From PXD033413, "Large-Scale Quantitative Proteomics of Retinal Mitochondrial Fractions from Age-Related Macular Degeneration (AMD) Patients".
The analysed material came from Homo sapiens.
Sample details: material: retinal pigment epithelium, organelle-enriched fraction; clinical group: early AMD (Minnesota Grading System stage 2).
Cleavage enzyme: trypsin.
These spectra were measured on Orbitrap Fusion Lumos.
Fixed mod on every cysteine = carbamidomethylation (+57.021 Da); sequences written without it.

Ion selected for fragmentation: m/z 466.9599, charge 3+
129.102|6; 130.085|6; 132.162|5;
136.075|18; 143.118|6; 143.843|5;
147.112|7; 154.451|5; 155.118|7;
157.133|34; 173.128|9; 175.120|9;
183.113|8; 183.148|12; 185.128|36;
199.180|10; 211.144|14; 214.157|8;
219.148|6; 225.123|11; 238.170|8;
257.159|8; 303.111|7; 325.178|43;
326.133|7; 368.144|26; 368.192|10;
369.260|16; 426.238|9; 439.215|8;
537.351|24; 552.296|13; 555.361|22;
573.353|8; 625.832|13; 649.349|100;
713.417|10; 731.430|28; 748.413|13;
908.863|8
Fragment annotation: y_1-18 129.102, y_1-17 130.085, y_1 147.112, b_3 369.260, b_5-18 537.351, b_5 555.361, y_5 573.353, y_7-18 713.417, y_7 731.430
Possible identities:
* RLVVSLGTVDVLK (fairly confident, 90%)
Calculated monoisotopic mass: 1397.8606 Da
Precursor mass error: -1.9 ppm
Share of listed intensity explained: 21%
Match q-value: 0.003
Protein match: Cytochrome P450 20A1 (CYP20A1, Q6UW02)
Order not fixed by the main ion series: R1-V3, V4-S5, G7-T8, V9-L12